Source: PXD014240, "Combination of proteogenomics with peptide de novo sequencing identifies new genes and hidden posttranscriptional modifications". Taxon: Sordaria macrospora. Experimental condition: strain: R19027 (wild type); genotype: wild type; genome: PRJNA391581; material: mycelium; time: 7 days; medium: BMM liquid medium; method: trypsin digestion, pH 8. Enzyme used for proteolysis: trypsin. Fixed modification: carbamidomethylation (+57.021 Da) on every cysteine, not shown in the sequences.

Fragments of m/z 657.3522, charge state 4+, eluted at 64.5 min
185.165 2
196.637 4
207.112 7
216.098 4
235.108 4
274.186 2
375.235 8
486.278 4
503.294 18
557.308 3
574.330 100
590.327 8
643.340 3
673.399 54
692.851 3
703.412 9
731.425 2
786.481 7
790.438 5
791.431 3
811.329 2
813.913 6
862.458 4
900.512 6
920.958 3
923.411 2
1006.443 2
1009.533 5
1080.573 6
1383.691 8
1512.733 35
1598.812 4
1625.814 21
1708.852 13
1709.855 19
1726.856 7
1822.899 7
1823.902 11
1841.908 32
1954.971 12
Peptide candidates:
#1 KGGAYLLSPTHEEEITNLVAQTVR: 0.99
Formula: C115H188N32O38
Calculated monoisotopic mass: 2625.3762 Da
Precursor error: +1.3 ppm
Intensity explained: 77%
Cleavages seen: 13 of 23
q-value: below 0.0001
From protein: proline--tRNA ligase (SMACR_08454, A0A8S8ZHB3)
Species: Sordaria macrospora
Ion assignments: 274.186 -> y2; 375.235 -> y3; 503.294 -> y4; 574.330 -> y5; 673.399 -> y6; 786.481 -> y7; 590.327 -> b6; 703.412 -> b7; 790.438 -> b8; 1383.691 -> b13; 1512.733 -> b14; 1625.814 -> b15; 1726.856 -> b16; 920.958 -> b17(2+); 557.308 -> y5-NH3; 1708.852 -> b16-H2O; 1822.899 -> b17-H2O; 207.112 -> int AY-CO; 216.098 -> int TN; 235.108 -> int AY; 1709.855 -> b16-H2O isotope; 1823.902 -> b17-H2O isotope